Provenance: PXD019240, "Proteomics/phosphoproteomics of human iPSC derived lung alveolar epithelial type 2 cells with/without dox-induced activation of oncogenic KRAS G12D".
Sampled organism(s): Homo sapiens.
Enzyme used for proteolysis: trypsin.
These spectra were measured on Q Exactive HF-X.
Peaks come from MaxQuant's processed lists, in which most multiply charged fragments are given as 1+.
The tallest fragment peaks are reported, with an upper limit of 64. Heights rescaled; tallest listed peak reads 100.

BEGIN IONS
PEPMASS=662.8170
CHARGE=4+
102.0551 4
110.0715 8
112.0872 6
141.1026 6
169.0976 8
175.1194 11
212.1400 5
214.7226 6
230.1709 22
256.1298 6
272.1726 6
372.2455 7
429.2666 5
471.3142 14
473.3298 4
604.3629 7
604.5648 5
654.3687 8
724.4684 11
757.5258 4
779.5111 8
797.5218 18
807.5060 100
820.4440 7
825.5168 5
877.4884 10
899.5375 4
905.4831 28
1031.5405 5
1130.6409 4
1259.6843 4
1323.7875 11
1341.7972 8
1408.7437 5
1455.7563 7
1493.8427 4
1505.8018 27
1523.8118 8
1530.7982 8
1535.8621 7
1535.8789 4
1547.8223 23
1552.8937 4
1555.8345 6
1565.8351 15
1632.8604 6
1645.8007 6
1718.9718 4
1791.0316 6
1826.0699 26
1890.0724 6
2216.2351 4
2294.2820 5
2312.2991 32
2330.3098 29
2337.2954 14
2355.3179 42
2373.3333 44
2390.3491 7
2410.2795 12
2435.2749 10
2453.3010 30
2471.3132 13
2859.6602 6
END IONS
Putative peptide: (+229.16)-AAVPRT(+79.97)PPPRS(+79.97)PNPS(+79.97)PERPR, 0.85
PTMs: a TMT 6/10/11-plex tag on the N-terminus, phosphorylation on T6, phosphorylation on S11 and phosphorylation on S15
Elemental formula: C102[13C]4H178N34[15N]O38P3
Mass error: -0.0 ppm
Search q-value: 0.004
Taxon: Homo sapiens
Neutral mass: 2647.239 Da
Matched peaks: 807.5060 -> b6-H3PO4 | 905.4831 -> b6 | 230.1709 -> tag ion | 471.3142 -> b3 | 724.4684 -> b5 | 175.1194 -> y1 | 877.4884 -> a6 | 654.3687 -> y5 | 820.4440 -> y7-H3PO4 | 372.2455 -> b2 | 112.0872 -> immonium R-NH3 | 1645.8007 -> y14-H3PO4 | 1632.8604 -> b13-H3PO4 | 272.1726 -> y2 | 1031.5405 -> y9-H3PO4 | 102.0551 -> immonium E